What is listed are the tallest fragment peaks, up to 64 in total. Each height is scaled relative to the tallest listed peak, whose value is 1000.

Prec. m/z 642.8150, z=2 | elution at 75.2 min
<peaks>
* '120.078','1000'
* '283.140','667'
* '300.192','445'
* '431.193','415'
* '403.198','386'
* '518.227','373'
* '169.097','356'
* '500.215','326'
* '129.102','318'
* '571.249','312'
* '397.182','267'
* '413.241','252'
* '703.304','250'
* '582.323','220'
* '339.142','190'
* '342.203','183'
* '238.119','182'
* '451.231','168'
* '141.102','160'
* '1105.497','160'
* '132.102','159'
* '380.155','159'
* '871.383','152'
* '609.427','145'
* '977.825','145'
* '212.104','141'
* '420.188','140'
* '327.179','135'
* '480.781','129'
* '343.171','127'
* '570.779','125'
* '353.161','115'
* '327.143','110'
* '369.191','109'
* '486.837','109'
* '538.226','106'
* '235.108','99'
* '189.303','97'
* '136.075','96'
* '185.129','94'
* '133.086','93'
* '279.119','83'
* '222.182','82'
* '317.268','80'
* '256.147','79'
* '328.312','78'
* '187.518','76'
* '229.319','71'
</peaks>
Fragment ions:
132.102	y1 +I
300.192	y3 +PA
582.323	y6 +PAN
431.193	b4
518.227	b5 +S
703.304	b7 +AN
185.129	y2-18
500.215	b5-18
571.249	b6-18
403.198	a4
283.140	int(ANP)
397.182	int(NPAN)
420.188	int(FSAN)
451.231	int(PANPA)
120.078	F immonium
Putative peptide: [Gln->pyro-Glu]-QTAFSANPANPAI, 0.99
Mass error: +0.6 ppm
Matched intensity: 53%
Protein match: Syntenin-1 (SDCBP, O00560)
Species: Homo sapiens

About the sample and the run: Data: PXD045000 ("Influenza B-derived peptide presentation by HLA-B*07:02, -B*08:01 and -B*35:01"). Species: Homo sapiens. Sample details: strain: C1R.B*07:02; material: B-lymphoblastoid cells; genotype: transfected with HLA-B*07:02; treatment: uninfected; extract: HLA class I peptides immunopurified with W6/32 antibody; fraction: pool 6. Protease treatment was omitted before the peptides were measured. The instrument was Q Exactive.